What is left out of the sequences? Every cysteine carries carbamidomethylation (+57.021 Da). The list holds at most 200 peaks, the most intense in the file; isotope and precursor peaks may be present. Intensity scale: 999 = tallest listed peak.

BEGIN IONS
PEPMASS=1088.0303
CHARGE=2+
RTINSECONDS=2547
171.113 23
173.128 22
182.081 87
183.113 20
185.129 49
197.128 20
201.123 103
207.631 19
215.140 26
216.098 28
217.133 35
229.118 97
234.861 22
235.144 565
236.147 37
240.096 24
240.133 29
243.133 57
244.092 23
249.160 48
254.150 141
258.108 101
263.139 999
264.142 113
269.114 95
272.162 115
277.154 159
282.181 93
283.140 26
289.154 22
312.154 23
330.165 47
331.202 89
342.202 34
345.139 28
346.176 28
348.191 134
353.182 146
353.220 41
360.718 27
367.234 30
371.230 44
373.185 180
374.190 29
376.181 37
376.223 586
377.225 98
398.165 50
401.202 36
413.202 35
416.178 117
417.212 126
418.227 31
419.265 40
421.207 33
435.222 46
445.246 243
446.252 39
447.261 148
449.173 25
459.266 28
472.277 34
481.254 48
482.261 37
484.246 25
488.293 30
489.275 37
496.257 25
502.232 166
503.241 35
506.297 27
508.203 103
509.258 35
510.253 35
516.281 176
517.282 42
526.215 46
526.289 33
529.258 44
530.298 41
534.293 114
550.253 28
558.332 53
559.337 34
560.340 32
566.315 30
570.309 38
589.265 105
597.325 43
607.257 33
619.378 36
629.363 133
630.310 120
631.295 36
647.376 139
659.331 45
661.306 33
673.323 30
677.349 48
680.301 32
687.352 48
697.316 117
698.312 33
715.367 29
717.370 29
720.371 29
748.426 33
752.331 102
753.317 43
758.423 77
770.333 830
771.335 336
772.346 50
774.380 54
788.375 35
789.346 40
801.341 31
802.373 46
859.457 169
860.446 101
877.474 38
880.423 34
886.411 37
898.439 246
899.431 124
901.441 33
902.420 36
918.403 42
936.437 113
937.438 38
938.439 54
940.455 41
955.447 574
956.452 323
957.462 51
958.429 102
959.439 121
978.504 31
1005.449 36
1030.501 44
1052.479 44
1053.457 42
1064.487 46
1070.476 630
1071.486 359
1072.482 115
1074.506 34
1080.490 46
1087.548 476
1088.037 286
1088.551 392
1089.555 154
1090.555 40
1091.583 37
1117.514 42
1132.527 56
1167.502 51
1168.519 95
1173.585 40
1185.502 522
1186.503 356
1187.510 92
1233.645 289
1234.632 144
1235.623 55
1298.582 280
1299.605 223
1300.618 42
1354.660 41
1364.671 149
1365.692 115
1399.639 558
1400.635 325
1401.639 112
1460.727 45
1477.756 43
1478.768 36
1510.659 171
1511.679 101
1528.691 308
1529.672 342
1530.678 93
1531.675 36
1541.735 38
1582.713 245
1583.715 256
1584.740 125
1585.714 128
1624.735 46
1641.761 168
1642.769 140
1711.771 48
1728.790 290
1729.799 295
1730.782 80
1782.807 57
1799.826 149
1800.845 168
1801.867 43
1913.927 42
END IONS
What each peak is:
y1	182.081
y2	269.114
y4	526.215
y6	770.333
y7	898.439
y8	955.447
y9	1070.476
y10	1185.502
y11	1298.582
y12	1399.639
y13	1528.691
y14	1641.761
y15	1728.790
y16	1799.826
b2	263.139
b3	376.223
b4	447.261
b5	534.293
b6	647.376
b8	877.474
y4-H2O	508.203
y6-H2O	752.331
y6-NH3	753.317
y7-H2O	880.423
y8-NH3	938.439
y9-H2O	1052.479
y9-NH3	1053.457
y10-H2O	1167.502
y13-H2O	1510.659
y14-NH3	1624.735
y15-NH3	1711.771
y16-NH3	1782.807
b5-H2O	516.281
b6-H2O	629.363
b8-H2O	859.457
a2	235.144
a4	419.265
a5	506.297
a6	619.378
internal-SL-CO	173.128
internal-SL-H2O	183.113
internal-LA	185.129
internal-TL-H2O	197.128
internal-SL	201.123
internal-TL	215.140
internal-LD	229.118
internal-QE-H2O	240.096
internal-LE	243.133
internal-YL-CO	249.160
internal-LAS-H2O	254.150
internal-QE	258.108
internal-LAS	272.162
internal-YL	277.154
internal-SLE-H2O	312.154
internal-SLE	330.165
internal-QES	345.139
internal-YLA	348.191
internal-PFQ	373.185
internal-ASLE	401.202
internal-DN(+0.98)GK	416.178
internal-YLAS	435.222
internal-PFQE	502.232
internal-PFQES	589.265
a2 M+1	236.147
b2 M+1	264.142
internal-PFQ M+1	374.190
b3 M+1	377.225
b5-H2O M+1	517.282
y6 M+1	771.335
y8 M+1	956.452
y8 M+2	957.462
y9 M+1	1071.486
y9 M+2	1072.482
y10 M+1	1186.503
y10 M+2	1187.510
y12 M+1	1400.635
y12 M+2	1401.639
y14 M+1	1642.769
y15 M+1	1729.799
Shortlist: {"VYLASLETLDN(+0.98)GKPFQESY": "99%"}
Mods: deamidation on N11 | Molecular formula: C99H147N21O34 | Share of listed intensity explained: 61% | From protein: Aldehyde dehydrogenase X, mitochondrial (ALDH1B1, P30837) | Taxon: Homo sapiens

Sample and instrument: Sample from Homo sapiens. Sample details: run type: fraction series; strain: Hep3B; material: cells; health: hepatocellular carcinoma; method: Q Exactive, data-dependent LC-MS/MS; fraction: fraction 5. Peptides were fragmented with HCD.